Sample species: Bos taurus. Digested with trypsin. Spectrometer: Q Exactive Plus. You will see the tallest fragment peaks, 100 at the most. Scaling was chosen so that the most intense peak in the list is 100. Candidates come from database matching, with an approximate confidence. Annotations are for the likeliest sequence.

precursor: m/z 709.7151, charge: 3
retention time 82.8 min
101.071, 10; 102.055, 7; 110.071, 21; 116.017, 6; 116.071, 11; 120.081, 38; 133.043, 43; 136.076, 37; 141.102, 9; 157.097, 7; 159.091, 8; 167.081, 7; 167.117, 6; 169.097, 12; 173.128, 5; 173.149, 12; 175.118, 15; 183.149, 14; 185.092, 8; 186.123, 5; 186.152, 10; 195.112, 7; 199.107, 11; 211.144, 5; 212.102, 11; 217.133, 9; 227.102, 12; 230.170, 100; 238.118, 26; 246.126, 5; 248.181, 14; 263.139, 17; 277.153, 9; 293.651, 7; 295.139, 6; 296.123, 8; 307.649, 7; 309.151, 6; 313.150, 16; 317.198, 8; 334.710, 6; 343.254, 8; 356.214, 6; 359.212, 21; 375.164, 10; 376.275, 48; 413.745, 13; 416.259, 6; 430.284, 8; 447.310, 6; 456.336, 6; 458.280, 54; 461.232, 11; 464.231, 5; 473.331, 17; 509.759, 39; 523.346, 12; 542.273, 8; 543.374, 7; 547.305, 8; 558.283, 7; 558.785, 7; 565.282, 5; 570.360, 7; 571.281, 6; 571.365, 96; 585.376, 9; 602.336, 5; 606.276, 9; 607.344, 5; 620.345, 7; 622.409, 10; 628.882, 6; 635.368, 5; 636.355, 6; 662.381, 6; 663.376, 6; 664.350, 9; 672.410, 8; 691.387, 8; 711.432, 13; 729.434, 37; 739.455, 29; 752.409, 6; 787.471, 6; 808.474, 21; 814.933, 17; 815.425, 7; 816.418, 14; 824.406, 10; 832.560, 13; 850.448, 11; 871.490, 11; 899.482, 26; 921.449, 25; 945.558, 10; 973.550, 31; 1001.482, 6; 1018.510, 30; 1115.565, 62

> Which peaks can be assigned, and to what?
230.170 → whole tag
571.365 → b3
1115.565 → y10
458.280 → b2
133.043 → immonium C(cam)
509.759 → y9(2+)
136.076 → immonium Y
1018.510 → y9
739.455 → b5
899.482 → b6
921.449 → y8
359.212 → b1
175.118 → y1
461.232 → y8(2+)
871.490 → a6
375.164 → int PNY
824.406 → y7
430.284 → a2
547.305 → y5
558.785 → y10(2+) iso1
543.374 → a3
558.283 → y10(2+)
102.055 → immonium E
1001.482 → y9-17
416.259 → y4

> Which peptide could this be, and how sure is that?
(tmt)-EVIPAC(cam)LPPPNYMVAAR, 0.99

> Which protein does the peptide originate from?
Plasminogen (PLG, P06868), residues 682 to 698.